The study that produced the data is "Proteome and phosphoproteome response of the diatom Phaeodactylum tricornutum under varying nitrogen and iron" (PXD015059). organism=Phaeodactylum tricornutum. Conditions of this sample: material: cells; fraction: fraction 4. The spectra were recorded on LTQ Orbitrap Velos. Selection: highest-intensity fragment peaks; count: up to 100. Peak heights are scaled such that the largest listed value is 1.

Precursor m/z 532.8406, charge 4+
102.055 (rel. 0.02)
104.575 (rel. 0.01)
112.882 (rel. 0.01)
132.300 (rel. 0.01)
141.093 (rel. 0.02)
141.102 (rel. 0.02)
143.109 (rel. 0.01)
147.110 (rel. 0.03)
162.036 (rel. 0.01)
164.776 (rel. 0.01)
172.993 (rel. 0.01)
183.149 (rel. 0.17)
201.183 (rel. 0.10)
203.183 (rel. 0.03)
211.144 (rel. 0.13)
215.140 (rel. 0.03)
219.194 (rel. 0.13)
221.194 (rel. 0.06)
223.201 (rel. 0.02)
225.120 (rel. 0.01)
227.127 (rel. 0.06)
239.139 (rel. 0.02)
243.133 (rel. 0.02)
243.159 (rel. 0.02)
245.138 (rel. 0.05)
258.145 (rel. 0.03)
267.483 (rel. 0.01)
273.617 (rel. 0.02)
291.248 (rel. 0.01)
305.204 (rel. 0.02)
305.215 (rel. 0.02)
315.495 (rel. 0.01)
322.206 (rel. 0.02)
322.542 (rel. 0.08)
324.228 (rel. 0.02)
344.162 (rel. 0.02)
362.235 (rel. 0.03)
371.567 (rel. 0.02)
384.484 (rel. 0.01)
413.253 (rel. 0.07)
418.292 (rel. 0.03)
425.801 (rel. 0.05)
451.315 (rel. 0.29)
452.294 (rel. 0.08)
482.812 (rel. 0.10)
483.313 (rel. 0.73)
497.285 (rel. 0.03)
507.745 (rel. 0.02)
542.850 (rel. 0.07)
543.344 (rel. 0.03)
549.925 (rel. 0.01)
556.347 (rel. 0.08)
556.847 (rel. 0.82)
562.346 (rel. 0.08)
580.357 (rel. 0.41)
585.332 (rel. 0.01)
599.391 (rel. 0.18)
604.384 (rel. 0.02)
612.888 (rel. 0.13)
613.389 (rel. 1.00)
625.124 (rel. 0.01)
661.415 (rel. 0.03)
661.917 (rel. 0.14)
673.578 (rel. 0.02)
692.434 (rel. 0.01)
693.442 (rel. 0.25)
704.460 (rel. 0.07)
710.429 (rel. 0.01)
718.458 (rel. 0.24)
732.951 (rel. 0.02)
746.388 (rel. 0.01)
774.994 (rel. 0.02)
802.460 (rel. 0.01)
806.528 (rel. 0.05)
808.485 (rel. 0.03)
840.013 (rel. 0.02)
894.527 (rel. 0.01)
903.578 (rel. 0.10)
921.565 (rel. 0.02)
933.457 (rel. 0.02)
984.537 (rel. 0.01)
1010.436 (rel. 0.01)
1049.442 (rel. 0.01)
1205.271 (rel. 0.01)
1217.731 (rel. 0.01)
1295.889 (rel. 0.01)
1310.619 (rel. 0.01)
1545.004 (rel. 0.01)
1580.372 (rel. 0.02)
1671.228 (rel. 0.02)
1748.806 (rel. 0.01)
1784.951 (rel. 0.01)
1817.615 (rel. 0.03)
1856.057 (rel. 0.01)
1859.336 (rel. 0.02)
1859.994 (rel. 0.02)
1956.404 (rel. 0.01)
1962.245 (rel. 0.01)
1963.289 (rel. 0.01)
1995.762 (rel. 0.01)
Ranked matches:
1. [+304.2054]-LK[+304.2054]DFLPLLEK[+304.2054] | 99%
Precursor mass error: -4.8 ppm; Intensity explained: 68%; Bonds covered: 9 of 9; Precursor neutral mass: 2127.333 Da; Order taken from the database: none
Matched peaks: 451.315 is y1 +K[+304.2054]; 580.357 is y2 +E; 693.442 is y3 +L; 806.528 is y4 +L; 903.578 is y5 +P; 452.294 is y5^2; 418.292 is b1 +[+304.2054]-L; 425.801 is b2^2 +K[+304.2054]; 483.313 is b3^2 +D; 556.847 is b4^2 +F; 613.389 is b5^2 +L; 661.917 is b6^2 +P; 718.458 is b7^2 +L; 774.994 is b8^2 +L; 562.346 is y2-H2O; 604.384 is b5-H2O^2; 183.149 is internal LP-CO; 211.144 is internal LP; 215.140 is internal LE-CO; 225.120 is internal LE-H2O; 243.133 is internal LE; 324.228 is internal LPL; 808.485 is internal K[+304.2054]DFL; 102.055 is Imm-E; 305.215 is cleaved tag